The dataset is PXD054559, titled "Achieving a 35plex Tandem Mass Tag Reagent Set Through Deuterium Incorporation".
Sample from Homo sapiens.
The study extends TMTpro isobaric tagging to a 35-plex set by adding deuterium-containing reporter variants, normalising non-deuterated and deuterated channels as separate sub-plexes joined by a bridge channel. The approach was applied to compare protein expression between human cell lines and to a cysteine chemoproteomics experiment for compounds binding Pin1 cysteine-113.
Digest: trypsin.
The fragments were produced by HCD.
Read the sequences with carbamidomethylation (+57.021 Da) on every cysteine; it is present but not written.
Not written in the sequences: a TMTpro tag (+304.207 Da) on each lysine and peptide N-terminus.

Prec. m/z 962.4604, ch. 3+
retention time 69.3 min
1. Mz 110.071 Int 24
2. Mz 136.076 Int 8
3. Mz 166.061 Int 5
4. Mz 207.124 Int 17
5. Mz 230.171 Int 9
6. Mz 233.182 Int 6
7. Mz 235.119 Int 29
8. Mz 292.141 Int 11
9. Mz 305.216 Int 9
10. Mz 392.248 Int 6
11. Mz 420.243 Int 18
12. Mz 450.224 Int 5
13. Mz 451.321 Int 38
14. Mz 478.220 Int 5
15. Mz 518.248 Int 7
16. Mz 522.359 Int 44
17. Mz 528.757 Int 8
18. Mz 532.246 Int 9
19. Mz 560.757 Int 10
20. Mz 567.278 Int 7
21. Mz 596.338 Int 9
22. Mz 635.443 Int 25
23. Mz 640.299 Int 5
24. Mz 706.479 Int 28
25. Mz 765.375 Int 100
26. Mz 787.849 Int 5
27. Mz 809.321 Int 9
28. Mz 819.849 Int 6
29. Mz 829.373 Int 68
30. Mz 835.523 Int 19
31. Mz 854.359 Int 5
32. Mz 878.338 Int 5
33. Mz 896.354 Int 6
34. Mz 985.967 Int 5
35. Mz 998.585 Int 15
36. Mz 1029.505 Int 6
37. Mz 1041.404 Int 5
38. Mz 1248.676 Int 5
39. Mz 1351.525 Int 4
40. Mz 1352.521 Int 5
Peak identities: [(451.321, "y1 +K"), (522.359, "y2 +A"), (635.443, "y3 +L"), (706.479, "y4 +A"), (835.523, "y5 +E"), (998.585, "y6 +Y"), (1248.676, "y8 +SY"), (420.243, "b1 +D"), (567.278, "b2 +M[Oxidation]"), (829.373, "b4 +FD"), (532.246, "b6^2 +PH"), (560.757, "b7^2 +G"), (765.375, "b4-CH4SO"), (392.248, "a1"), (207.124, "internal PH-CO"), (235.119, "internal PH"), (292.141, "internal PHG"), (478.220, "internal PHGW"), (110.071, "immonium H"), (136.076, "immonium Y"), (305.216, "intact tag")]
Putative peptide: DM[Oxidation]FDPHGWSEDSYYEALAK
Assignment confidence: 99%
Mods: oxidation on M2; Intensity explained: 81%; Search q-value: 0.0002; Protein match: SAP30-binding protein (SAP30BP, Q9UHR5); Taxon: Homo sapiens